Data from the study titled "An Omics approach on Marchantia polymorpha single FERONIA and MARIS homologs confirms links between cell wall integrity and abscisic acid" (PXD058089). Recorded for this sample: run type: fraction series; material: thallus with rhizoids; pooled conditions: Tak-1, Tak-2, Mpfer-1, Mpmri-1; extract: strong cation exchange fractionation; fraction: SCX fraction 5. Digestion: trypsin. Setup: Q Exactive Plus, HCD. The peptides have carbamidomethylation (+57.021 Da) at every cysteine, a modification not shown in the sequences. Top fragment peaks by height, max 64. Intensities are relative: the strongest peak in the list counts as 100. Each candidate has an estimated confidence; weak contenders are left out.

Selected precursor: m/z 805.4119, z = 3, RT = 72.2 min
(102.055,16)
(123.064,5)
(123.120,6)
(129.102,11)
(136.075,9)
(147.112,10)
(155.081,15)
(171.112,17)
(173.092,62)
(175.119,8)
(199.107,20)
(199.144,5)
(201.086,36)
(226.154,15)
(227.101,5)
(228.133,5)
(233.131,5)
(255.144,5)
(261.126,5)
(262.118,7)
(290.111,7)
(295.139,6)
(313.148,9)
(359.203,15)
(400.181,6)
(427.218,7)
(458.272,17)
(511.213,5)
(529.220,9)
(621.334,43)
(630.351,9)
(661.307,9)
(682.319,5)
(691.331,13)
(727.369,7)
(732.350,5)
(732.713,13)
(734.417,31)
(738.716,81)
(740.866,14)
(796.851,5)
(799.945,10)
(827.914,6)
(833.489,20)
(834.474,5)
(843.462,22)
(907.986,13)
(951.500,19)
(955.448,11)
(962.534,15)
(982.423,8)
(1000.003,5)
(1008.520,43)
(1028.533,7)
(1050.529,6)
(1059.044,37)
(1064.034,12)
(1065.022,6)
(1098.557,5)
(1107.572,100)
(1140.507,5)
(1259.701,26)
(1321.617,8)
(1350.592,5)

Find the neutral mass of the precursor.
In daltons, 2413.214, from (m/z − 1.00728) × 3.

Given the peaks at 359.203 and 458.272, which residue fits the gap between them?
Taking the difference yields 99.069, in agreement with valine (V), residue mass 99.068.

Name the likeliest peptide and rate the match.
AEPTNSESGGPKPSIEVIYVSPR
Est. probability: 0.99

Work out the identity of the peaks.
102.055 [imm. E], 136.075 [imm. Y], 155.081 [int. GP], 171.112 [int. PT-CO], 173.092 [a2], 175.119 [y1], 199.107 [int. PT], 201.086 [b2], 226.154 [int. PK], 227.101 [int. EP], 255.144 [y2-NH3], 295.139 [int. PTN-H2O], 313.148 [int. PTN], 359.203 [y3], 400.181 [int. PTNS], 427.218 [int. PSIE], 458.272 [y4], 529.220 [int. PTNSE], 621.334 [y5], 630.351 [y11²⁺], 661.307 [b14-H2O²⁺], 734.417 [y6], 738.716 [y21³⁺], 799.945 [y15²⁺], 833.489 [y7], 843.462 [y16²⁺], 907.986 [y17²⁺], 951.500 [y18²⁺], 962.534 [y8], 1000.003 [y19-NH3²⁺], 1008.520 [y19²⁺], 1050.529 [y20-NH3²⁺], 1059.044 [y20²⁺], 1098.557 [y21-H2O²⁺], 1107.572 [y21²⁺], 1259.701 [y11]